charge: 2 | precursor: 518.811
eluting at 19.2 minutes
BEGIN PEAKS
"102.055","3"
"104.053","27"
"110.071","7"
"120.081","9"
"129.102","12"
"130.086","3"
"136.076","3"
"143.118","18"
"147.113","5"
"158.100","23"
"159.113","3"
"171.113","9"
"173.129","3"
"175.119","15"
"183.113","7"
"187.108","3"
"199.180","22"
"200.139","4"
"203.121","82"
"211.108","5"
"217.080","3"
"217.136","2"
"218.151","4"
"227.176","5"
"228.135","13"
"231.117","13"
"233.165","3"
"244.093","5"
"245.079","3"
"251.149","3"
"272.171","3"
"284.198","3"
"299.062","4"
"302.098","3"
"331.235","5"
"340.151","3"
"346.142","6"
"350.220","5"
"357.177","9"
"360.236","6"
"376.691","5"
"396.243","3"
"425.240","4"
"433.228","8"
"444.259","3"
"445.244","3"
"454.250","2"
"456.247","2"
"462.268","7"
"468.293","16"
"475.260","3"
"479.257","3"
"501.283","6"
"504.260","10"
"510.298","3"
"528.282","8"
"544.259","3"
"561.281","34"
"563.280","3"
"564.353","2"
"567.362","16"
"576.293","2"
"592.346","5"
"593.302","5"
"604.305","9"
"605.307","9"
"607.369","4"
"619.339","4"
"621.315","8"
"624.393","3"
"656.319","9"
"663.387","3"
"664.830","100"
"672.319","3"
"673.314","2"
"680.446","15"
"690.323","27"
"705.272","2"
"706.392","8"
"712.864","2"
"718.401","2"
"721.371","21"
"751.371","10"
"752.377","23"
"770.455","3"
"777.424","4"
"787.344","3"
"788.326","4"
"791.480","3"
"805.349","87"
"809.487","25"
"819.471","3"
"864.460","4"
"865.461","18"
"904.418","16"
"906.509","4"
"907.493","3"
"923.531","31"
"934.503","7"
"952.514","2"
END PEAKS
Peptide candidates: {"INELVHLAK": 0.99}
Modified residues: none; Molecular formula: C47H81N13O13; Theoretical neutral mass: 1035.6077 Da; Share of listed intensity explained: 21%; Bond coverage: 8 of 8; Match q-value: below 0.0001; Taxon: Akkermansia muciniphila; Residues whose order the peaks leave open: none
What each peak is: E immonium 102.055, H immonium 110.071, y1-H2O 129.102, y1-NH3 130.086, y1 147.113, a2 200.139, b2-NH3 211.108, y2 218.151, b2 228.135, y3 331.235, b3-NH3 340.151, b3 357.177, y7-H2O²⁺ 396.243, y8²⁺ 462.268, y4 468.293, p-NH3²⁺ 510.298, y5 567.362, y6 680.446, b6 706.392, y7-H2O 791.480, y7 809.487, b7 819.471, y8-NH3 906.509, y8 923.531
Looks chimeric with: GILFEDGKR (2+, m/z 517.79): b2 171.113, y1 175.119, b3 284.198, y3 360.236, y4 475.260, y5 604.305, y6 751.371, y7 864.460

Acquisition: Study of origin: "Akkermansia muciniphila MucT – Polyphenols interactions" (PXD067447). In terms of species, the sample is from Akkermansia muciniphila ATCC BAA-835. Experimental condition: strain: MucT (ATCC BAA-835); material: cells; medium: basal medium; treatment: vehicle control; time: 12 h. Proteolysis: trypsin. The instrument in this experiment was Orbitrap Exploris 480; ions were fragmented by HCD.